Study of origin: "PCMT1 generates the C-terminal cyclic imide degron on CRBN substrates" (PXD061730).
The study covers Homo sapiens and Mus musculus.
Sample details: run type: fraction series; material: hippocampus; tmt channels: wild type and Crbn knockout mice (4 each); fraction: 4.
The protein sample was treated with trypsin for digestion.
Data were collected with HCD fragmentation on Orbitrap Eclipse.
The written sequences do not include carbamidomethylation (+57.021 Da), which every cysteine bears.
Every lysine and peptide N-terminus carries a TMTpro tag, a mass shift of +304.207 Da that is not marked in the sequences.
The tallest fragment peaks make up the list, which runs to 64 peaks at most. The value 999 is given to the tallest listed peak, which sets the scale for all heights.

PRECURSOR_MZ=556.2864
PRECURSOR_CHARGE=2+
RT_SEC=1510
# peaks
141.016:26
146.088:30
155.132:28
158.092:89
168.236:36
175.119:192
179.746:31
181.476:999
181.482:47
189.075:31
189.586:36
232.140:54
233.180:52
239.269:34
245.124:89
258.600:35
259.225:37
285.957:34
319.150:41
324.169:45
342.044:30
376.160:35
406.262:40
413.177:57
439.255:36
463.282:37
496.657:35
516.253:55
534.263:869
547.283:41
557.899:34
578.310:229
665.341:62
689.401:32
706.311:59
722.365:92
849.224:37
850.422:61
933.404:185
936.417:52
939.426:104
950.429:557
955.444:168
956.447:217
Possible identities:
* TGDSGQSR [99%]
Mods: only the fixed ones; Elemental formula: C37[13C]7H75N13[15N]2O18; Matched intensity: 38%; Backbone bonds with an ion: 7 of 7; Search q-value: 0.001; Protein match: F-box only protein 38 (Fbxo38, Q8BMI0); Protein positions: 630-637; Taxon: Mus musculus; Precursor neutral mass: 1110.558 Da
Assignments:
mz,ion
158.092,y1-NH3
175.119,y1
245.124,y2-NH3
406.262,b1
463.282,b2
516.253,y5-H2O
534.263,y5
547.283,parent-H2O²⁺
578.310,b3
665.341,b4
706.311,y7
722.365,b5
850.422,b6